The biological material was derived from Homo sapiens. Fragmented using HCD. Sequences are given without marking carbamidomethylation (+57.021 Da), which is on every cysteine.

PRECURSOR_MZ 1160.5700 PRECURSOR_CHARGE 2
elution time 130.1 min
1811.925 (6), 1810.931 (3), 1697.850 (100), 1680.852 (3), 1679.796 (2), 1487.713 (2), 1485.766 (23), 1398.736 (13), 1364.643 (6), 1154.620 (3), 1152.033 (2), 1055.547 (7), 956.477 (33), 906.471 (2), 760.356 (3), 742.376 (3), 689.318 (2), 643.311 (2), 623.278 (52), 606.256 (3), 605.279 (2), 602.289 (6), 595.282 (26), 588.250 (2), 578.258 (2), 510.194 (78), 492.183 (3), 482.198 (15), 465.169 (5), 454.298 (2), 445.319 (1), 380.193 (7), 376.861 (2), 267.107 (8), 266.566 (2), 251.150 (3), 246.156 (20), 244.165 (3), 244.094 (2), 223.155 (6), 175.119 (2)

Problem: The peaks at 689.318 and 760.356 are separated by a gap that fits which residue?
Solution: Measured gap 71.038 versus residue mass 71.037: a match to alanine (A).

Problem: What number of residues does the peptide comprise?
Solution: A total of 22 residues.

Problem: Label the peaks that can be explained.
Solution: 175.119 (y1), 246.156 (y2), 602.289 (y6), 689.318 (y7), 760.356 (y8), 956.477 (y10), 1055.547 (y11), 1154.620 (y12), 1398.736 (y14), 1485.766 (y15), 1697.850 (y17), 1810.931 (y18), 244.094 (b2), 510.194 (b4), 623.278 (b5), 1364.643 (b12), 492.183 (b4-H2O), 606.256 (b5-NH3), 482.198 (a4), 595.282 (a5), 223.155 (int(HI-CO)), 251.150 (int(HI)), 267.107 (int(EH)), 380.193 (int(EHI)), 643.311 (int(PDSPFV)), 1811.925 (y18 isotope)

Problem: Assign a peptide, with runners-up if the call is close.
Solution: NEEHIPDSPFVVPVASPSGDAR, probability 99%

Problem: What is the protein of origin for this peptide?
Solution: Filamin-A (FLNA, P21333), residues 2312 to 2333.